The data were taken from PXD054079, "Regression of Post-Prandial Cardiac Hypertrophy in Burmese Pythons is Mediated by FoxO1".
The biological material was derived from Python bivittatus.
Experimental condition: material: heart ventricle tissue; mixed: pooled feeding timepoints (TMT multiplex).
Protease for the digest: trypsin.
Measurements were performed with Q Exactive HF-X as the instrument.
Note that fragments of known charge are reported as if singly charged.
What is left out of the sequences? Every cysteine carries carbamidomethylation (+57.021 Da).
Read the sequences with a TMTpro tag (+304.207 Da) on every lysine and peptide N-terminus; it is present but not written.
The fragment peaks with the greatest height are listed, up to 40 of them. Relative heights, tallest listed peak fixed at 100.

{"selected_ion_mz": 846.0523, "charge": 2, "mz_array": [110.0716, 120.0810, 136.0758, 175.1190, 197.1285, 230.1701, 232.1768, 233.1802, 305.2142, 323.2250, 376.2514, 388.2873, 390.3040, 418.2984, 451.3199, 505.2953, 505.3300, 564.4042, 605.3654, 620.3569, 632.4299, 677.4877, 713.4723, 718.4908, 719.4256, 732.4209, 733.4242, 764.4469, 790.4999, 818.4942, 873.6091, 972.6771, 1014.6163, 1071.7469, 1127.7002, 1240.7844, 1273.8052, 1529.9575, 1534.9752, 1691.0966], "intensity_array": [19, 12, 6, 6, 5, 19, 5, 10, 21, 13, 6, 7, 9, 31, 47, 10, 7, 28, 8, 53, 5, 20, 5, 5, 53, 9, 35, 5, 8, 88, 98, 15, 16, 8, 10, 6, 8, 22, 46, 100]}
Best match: LSDVVPVILK
Match confidence: 99%
PTMs: only the fixed ones
Error: +0.6 ppm
Share of listed intensity explained: 71%
Backbone bonds with an ion: 8 of 9
Source protein: Tubulin-specific chaperone D (TBCD, A0A9F2R0C5)
Protein positions: 307-316
Observed mass: 1690.090 Da
Residues the ladder does not order: P6-V7
Explained peaks:
451.3199 y_1
564.4042 y_2
677.4877 y_3
873.6091 y_5
972.6771 y_6
1071.7469 y_7
1273.8052 y_9
418.2984 b_1
505.3300 b_2
620.3569 b_3
719.4256 b_4
818.4942 b_5
1014.6163 b_7
1127.7002 b_8
1240.7844 b_9
390.3040 a_1
790.4999 a_5
1691.0966 parent
197.1285 internal VP
305.2142 intact tag